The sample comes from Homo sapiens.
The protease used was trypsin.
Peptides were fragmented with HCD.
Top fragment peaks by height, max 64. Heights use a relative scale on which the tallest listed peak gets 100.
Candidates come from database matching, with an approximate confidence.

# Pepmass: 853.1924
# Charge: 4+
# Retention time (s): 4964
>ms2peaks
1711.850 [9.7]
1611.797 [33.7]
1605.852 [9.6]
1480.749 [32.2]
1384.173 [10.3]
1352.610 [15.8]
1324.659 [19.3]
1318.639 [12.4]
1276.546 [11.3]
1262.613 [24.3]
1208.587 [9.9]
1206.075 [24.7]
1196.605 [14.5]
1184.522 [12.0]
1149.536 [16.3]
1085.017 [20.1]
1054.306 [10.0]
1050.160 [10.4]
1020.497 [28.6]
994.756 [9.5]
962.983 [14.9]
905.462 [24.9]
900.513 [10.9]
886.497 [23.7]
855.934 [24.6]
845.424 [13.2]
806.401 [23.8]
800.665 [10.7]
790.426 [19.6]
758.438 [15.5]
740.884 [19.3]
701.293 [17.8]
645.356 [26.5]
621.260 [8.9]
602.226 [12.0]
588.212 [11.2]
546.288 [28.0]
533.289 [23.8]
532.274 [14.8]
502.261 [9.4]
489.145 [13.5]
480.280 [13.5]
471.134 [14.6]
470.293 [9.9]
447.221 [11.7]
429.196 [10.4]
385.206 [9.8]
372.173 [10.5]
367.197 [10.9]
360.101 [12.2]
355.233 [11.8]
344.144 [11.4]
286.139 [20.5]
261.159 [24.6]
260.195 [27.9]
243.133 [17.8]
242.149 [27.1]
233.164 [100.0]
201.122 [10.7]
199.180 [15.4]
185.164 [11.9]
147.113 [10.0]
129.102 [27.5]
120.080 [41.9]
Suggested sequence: FIEGVVLQLLEEDDVVMGVQYKDKETGDIK (firm)
Molecular formula: C152H245N35O51S | Intensity explained: 72% | Protein match: Squalene monooxygenase (SQLE, Q14534) | Location: 245-274 | Residues the ladder does not order: F1-I2, E3-G4, D14-V15, G18-V19, Y21-K22, K24-E25, T26-D28
Fragment annotation: 120.080 Imm-F, 129.102 y1-18, 147.113 y1, 233.164 a2, 242.149 internal-LQ, 243.133 internal-IE, 260.195 y2, 261.159 b2, 286.139 internal-EGV, 355.233 internal-LQL, 360.101 internal-EDD, 372.173 internal-LEE, 385.206 internal-EGVV, 429.196 internal-DDVV, 447.221 b4, 489.145 internal-EEDD, 533.289 y5, 546.288 b5, 645.356 b6, 740.884 y13^2, 758.438 b7, 790.426 y7, 806.401 y14^2, 855.934 y15^2, 886.497 b8, 905.462 y8, 962.983 y17^2, 1020.497 y18^2, 1085.017 y19^2, 1149.536 y20^2, 1196.605 y10, 1206.075 y21^2, 1262.613 y22^2, 1324.659 y11, 1480.749 y13, 1611.797 y14